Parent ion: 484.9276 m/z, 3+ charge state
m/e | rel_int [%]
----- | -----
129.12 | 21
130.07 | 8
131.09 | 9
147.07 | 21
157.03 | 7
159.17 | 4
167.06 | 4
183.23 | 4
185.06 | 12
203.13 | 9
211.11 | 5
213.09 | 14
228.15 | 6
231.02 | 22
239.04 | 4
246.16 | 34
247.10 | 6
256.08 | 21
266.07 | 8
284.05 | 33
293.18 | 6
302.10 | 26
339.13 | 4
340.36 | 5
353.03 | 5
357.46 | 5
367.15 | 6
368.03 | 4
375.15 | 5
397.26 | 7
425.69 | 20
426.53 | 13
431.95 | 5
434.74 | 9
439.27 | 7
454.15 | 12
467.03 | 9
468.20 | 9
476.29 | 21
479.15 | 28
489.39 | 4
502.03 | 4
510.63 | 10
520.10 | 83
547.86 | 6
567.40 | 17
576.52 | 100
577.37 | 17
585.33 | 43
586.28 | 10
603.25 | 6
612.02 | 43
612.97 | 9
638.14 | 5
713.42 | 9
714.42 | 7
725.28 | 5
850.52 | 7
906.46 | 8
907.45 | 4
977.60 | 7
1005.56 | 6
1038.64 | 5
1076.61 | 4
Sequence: (fo)-DSALSTHKPIEVK, 0.70; DS(fo)ALSTHKPIEVK, 0.15
Annotation under the best match: y1-H2O 129.12 | y1 147.07 | a2 203.13 | b2-H2O 213.09 | y2-H2O 228.15 | b2 231.02 | y2 246.16 | b3-H2O or y7³⁺ 284.05 | b3 302.10 | y3 375.15 | y7²⁺ or b8-H2O²⁺ 425.69 | b8²⁺ 434.74 | y8²⁺ 476.29 | p-H2O³⁺ 479.15 | y9²⁺ 520.10 | y10-H2O²⁺ or y5-H2O 567.40 | y10²⁺ 576.52 | y5 585.33 | y5 isotope 586.28 | b6 603.25 | y11²⁺ 612.02 | y6 713.42 | y7 850.52 | y9 1038.64

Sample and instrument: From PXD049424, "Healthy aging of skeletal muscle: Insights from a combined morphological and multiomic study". Organism: Homo sapiens. Recorded for this sample: material: skeletal muscle biopsy; clinical group: healthy (no neuromuscular disorder); extract: whole tissue protein lysate, tryptic digest. Peptides were produced with trypsin as the protease. The instrument was Orbitrap Fusion Lumos, and the fragmentation method was HCD. Fragment masses are of low resolution, good to about 0.5 m/z.